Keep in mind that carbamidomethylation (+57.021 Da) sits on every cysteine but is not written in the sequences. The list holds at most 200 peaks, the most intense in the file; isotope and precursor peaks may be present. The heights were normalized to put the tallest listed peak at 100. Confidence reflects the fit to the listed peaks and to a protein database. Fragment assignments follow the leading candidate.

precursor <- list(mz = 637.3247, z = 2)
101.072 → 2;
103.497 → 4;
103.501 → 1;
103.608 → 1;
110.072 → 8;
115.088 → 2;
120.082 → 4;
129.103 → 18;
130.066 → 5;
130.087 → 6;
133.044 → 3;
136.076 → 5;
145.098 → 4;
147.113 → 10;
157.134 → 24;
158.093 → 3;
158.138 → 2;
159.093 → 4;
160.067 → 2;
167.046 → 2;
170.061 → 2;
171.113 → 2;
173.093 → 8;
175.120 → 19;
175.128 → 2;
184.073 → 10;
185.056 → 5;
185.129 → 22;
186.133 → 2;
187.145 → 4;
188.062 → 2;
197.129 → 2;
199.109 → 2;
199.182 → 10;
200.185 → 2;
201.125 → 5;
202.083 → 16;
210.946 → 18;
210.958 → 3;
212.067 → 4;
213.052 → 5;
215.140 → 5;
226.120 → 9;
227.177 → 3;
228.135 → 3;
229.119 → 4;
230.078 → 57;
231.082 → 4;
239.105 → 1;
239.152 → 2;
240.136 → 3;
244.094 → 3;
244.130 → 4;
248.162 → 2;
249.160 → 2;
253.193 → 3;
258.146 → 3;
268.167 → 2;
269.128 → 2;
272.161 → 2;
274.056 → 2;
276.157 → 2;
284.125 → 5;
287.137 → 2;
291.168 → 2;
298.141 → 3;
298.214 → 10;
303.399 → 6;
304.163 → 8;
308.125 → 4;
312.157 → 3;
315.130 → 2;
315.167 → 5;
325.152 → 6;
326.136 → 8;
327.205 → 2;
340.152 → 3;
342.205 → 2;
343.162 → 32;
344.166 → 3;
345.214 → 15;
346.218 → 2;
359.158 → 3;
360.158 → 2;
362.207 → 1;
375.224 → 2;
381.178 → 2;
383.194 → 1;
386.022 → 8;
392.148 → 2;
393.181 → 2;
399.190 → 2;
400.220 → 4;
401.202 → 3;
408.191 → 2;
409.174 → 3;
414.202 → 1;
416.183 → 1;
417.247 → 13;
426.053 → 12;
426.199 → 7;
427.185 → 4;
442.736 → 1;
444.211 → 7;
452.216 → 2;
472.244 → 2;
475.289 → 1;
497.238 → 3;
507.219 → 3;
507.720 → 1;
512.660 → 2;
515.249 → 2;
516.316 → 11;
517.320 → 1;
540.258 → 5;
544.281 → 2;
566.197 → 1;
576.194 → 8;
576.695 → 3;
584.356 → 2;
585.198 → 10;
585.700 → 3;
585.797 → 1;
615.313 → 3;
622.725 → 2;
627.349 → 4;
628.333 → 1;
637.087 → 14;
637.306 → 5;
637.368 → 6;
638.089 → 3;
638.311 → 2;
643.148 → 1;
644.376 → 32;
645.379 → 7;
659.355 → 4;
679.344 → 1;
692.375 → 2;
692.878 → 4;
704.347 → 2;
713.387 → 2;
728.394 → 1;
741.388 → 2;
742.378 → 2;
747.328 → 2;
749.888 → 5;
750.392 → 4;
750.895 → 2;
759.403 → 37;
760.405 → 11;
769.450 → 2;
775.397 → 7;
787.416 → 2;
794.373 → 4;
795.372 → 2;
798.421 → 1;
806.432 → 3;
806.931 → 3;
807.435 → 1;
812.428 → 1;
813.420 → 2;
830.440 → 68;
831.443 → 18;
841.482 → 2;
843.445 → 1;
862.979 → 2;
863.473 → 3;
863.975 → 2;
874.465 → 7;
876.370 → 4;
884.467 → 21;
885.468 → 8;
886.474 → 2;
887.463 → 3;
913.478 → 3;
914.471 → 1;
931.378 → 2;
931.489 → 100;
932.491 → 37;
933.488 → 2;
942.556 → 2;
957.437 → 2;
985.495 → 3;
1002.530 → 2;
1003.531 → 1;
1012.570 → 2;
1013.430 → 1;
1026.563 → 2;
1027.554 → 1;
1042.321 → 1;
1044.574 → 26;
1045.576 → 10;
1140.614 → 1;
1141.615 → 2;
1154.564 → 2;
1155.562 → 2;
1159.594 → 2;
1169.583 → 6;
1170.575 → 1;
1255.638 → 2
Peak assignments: y1 +R (175.120) | y2 +E (304.163) | y3 +L (417.247) | y4 +V (516.316) | y5 +Q (644.376) | y6 +D (759.403) | y7 +A (830.440) | y8 +T (931.489) | y9 +L (1044.574) | y10 +D (1159.594) | b2 +ND (230.078) | b3 +L (343.162) | b4 +T (444.211) | b5 +A (515.249) | y1-NH3 (158.093) | y2-NH3 (287.137) | y3-NH3 (400.220) | y5-NH3 (627.349) | y6-H2O (741.388) | y6-NH3 (742.378) | y7-H2O (812.428) | y7-NH3 (813.420) | y8-H2O (913.478) | y9-H2O (1026.563) | b2-H2O (212.067) | b2-NH3 (213.052) | b3-H2O (325.152) | b3-NH3 (326.136) | b4-H2O (426.199) | b4-NH3 (427.185) | b5-H2O (497.238) | a2 (202.083) | a3 (315.167) | TA-CO internal (145.098) | TA internal (173.093) | LT-CO internal (187.145) | LT-H2O internal (197.129) | DL-CO internal (201.125) | LT internal (215.140) | QV internal (228.135) | DL internal (229.119) | DQ internal (244.094) | ADQ internal (315.130) | VLE internal (342.205) | DLTA internal (401.202) | ADQV internal (414.202) | imm. Q (101.072) | b2 isotope (231.082) | b3 isotope (344.166) | y4 isotope (517.320) | y5 isotope (645.379) | y6 isotope (760.405) | y7 isotope (831.443) | y8 isotope (932.491) | y8 2nd isotope (933.488) | y9 isotope (1045.576)
Suggested sequence: NDLTADQVLER, 0.99
Modified residues: none; Intensity explained: 54%; Bonds covered: 10 of 10; Measured neutral mass: 1272.635 Da

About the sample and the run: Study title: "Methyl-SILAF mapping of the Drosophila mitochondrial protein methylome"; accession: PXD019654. The sample material stems from Drosophila melanogaster. The protease here was trypsin. Fragmentation mode: HCD.